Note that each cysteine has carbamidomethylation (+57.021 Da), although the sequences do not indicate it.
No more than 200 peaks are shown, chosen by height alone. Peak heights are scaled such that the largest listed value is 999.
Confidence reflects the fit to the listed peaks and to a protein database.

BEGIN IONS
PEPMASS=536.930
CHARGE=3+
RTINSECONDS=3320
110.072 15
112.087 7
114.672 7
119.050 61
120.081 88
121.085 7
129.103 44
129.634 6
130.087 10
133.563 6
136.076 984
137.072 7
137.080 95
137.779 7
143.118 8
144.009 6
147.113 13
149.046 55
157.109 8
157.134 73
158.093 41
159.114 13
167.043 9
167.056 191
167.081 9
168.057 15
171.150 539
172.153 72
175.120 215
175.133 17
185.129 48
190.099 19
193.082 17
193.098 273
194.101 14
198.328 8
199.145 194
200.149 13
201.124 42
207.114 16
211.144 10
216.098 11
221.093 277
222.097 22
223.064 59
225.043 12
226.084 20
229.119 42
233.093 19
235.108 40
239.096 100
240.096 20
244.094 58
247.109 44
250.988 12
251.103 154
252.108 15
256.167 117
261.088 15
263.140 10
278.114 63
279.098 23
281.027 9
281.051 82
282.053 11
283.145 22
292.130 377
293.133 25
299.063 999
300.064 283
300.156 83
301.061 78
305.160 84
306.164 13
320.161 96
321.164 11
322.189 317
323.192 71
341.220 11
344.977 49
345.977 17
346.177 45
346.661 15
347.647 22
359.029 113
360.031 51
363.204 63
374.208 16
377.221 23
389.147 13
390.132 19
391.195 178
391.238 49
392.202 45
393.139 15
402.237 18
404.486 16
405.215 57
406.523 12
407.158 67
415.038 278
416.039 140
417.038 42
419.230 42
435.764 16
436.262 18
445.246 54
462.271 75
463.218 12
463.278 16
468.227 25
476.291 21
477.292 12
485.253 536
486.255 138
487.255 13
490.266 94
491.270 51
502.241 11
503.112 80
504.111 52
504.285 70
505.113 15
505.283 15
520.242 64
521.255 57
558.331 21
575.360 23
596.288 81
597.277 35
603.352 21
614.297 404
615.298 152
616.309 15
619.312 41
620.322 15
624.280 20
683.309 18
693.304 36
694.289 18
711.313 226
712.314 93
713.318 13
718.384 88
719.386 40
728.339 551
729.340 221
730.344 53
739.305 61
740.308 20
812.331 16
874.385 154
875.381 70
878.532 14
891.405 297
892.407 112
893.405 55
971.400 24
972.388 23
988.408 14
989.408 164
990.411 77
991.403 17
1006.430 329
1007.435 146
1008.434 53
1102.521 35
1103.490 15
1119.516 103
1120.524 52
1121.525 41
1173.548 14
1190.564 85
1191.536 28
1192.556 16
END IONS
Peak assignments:
175.120: y1 +R
322.189: y2 +F
485.253: y3 +Y
614.297: y4 +E
728.339: y5 +N
891.405: y6 +Y
1006.430: y7 +D
1119.516: y8 +L
199.145: b2 +VV
256.167: b3 +G
419.230: b4 +Y
490.266: b5 +A
603.352: b6 +L
718.384: b7 +D
157.109: y1-H2O
158.093: y1-NH3
305.160: y2-NH3
468.227: y3-NH3
596.288: y4-H2O
711.313: y5-NH3
989.408: y7-NH3
171.150: a2
391.238: a4
462.271: a5
575.360: a6
157.134: internal AL-CO
185.129: internal AL
193.098: internal GY-CO
201.124: internal LD-CO
207.114: internal YA-CO
216.098: internal NE-CO
221.093: internal GY
226.084: internal NE-H2O
229.119: internal LD
235.108: internal YA
244.094: internal NE
251.103: internal DY-CO
278.114: internal YN
279.098: internal DY
292.130: internal GYA
300.156: internal ALD
320.161: internal VGY
389.147: internal YNE-H2O
405.215: internal GYAL
407.158: internal YNE
463.218: internal YALD
112.087: immonium R-NH3
120.081: immonium F
136.076: immonium Y
121.085: immonium F isotope
137.080: immonium Y isotope
172.153: a2 isotope
194.101: internal GY-CO isotope
200.149: b2 isotope
222.097: internal GY isotope
252.108: internal DY-CO isotope
293.133: internal GYA isotope
306.164: y2-NH3 isotope
321.164: internal VGY isotope
323.192: y2 isotope
463.278: a5 isotope
486.255: y3 isotope
487.255: y3 2nd isotope
491.270: b5 isotope
615.298: y4 isotope
712.314: y5-NH3 isotope
713.318: y5-NH3 2nd isotope
719.386: b7 isotope
729.340: y5 isotope
730.344: y5 2nd isotope
892.407: y6 isotope
893.405: y6 2nd isotope
990.411: y7-NH3 isotope
1007.435: y7 isotope
1008.434: y7 2nd isotope
1120.524: y8 isotope
1121.525: y8 2nd isotope
Peptide: VVGYALDYNEYFR, 99%
Intensity explained: 66%; Bonds covered: 11 of 12; Neutral mass: 1607.768 Da

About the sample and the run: Organism of origin: Homo sapiens. Which fragmentation method? HCD.